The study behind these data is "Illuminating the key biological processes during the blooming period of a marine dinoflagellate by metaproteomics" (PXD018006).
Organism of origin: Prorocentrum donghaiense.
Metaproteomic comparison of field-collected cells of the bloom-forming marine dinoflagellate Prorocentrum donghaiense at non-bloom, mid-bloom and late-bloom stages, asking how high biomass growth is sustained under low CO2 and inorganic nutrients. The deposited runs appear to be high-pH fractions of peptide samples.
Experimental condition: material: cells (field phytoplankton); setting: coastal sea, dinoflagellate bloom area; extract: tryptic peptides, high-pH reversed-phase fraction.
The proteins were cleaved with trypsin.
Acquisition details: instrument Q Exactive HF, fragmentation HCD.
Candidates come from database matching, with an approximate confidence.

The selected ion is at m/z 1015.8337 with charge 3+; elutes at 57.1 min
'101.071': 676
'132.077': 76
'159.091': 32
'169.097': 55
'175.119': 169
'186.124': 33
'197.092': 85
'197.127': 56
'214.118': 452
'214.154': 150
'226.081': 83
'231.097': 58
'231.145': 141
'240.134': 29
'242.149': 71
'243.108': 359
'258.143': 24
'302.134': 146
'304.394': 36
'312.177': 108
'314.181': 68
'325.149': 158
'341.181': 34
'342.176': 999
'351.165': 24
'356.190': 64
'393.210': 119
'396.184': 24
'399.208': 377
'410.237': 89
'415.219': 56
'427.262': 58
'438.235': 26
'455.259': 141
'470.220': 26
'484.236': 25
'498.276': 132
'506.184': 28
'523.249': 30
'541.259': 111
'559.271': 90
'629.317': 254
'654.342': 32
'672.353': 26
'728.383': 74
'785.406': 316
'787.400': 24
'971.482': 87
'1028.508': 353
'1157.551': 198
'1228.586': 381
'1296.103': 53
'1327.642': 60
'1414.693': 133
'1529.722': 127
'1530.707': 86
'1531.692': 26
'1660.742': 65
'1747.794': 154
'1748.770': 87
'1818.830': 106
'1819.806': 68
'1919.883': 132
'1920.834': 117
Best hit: VNQIGSITEAITASMDSVAEGWGVMVSHR (secure, 99%)
Modifications: none
Molecular formula: C129H209N37O44S2
Bonds covered: 21 of 28
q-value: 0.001
Neutral mass: 3044.479 Da
Order not shown by the fragments: V1-N2, G5-I11
Peak identities:
101.071: imm(Q)
159.091: imm(W)
175.119: y1
186.124: a2
197.092: b2-17
214.118: b2
214.154: QI-28 internal
231.097: TE internal
240.134: IGS-18 internal
242.149: QI internal
243.108: NQ internal
258.143: IGS internal
302.134: TEA internal
312.177: y2
314.181: a3
325.149: b3-17
342.176: b3
356.190: NQI internal
393.210: y7^2
399.208: y3
415.219: ITEA internal
427.262: a4
438.235: b4-17
455.259: b4
498.276: y4
629.317: y5
728.383: y6
785.406: y7
971.482: y8
1028.508: y9
1157.551: y10
1228.586: y11
1296.103: y25^2
1327.642: y12
1414.693: y13
1529.722: y14
1660.742: y15
1747.794: y16
1818.830: y17
1919.883: y18